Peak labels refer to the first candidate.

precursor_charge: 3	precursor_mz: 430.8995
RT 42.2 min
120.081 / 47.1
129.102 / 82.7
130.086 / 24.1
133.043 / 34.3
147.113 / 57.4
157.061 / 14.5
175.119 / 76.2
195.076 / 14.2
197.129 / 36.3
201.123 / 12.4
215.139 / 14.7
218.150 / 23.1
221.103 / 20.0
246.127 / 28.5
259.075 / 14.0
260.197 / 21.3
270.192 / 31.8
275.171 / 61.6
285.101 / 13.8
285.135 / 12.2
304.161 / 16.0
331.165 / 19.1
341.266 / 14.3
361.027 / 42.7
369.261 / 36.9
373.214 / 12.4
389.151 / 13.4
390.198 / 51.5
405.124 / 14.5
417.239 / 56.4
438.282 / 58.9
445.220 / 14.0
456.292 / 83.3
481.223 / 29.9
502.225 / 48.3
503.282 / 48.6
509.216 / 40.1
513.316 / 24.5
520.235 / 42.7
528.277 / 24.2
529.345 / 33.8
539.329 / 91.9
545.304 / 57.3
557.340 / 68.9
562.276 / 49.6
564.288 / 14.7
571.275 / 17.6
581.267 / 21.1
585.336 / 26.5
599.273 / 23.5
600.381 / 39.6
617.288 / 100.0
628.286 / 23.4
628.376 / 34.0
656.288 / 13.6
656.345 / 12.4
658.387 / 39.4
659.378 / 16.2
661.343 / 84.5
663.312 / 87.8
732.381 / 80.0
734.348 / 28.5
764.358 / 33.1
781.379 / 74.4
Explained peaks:
y(1)+	147.113
y(2)+	218.150
y(3)+	275.171
y(4)+	390.198
y(5)+	503.282
y(6)+	663.312
y(7)+	734.348
b(2)+	270.192
b(3)+	369.261
b(4)+	456.292
b(5)+	557.340
b(6)+	628.376
y(1)-H2O+	129.102
y(1)-NH3+	130.086
y(2)-NH3+	201.123
b(4)-H2O+	438.282
b(5)-H2O+	539.329
a(3)+	341.266
a(5)+	529.345
a(6)+	600.381
internal C[+57.0215]LD	389.151
imm. C(cam)	133.043
Top hit: RIVSTAC[+57.0215]LDGAK (confidence 99%)
Formula: C53H95N17O18S; Monoisotopic mass: 1289.6762 Da; Error: +0.4 ppm; Explained intensity: 42%; Cleavages seen: 10 of 11; From protein: Uncharacterized protein (g.19874, A0A1B6FZZ3); Location: 48-59; Neutral mass: 1289.677 Da; Stretches of unproven order: R1-I2

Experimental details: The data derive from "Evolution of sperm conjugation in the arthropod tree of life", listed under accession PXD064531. Digestion was done with trypsin. The spectra were recorded on Orbitrap Fusion Lumos.